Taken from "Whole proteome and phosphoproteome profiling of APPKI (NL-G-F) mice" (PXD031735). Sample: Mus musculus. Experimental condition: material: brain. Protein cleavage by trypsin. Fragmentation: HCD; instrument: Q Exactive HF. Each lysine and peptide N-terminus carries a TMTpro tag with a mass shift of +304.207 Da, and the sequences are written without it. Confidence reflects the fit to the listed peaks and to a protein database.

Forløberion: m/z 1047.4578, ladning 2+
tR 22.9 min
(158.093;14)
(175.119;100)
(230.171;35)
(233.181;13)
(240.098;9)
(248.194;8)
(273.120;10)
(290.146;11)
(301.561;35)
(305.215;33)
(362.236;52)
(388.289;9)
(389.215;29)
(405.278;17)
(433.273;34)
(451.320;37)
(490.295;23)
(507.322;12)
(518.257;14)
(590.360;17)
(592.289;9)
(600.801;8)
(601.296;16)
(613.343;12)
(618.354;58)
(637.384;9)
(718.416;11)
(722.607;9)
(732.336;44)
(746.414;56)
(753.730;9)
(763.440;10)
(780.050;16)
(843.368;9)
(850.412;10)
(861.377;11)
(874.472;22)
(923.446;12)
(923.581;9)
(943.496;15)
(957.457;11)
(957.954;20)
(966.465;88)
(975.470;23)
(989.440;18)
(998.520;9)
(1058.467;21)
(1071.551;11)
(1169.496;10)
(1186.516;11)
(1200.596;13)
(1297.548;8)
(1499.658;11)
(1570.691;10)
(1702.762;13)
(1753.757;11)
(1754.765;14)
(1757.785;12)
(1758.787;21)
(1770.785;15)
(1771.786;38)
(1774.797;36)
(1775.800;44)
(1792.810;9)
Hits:
- GAGQQQS(+79.97)QEMM(+15.99)EVDR [50%]
- GAGQQQS(+79.97)QEM(+15.99)MEVDR [45%]
Observed mass: 2092.901 Da
Fragment ions (top candidate):
158.093	y1-NH3
175.119	y1
273.120	y2-NH3
290.146	y2
305.215	cleaved tag
362.236	b1
389.215	y3
405.278	a2
433.273	b2
490.295	b3
518.257	y4
590.360	a4
601.296	y5-CH4SO
618.354	b4
718.416	a5
732.336	y6-CH4SO
746.414	b5
861.377	y7-CH4SO
874.472	b6
943.496	b7-H3PO4
989.440	y8-CH4SO
1071.551	b8-H3PO4
1200.596	b9-H3PO4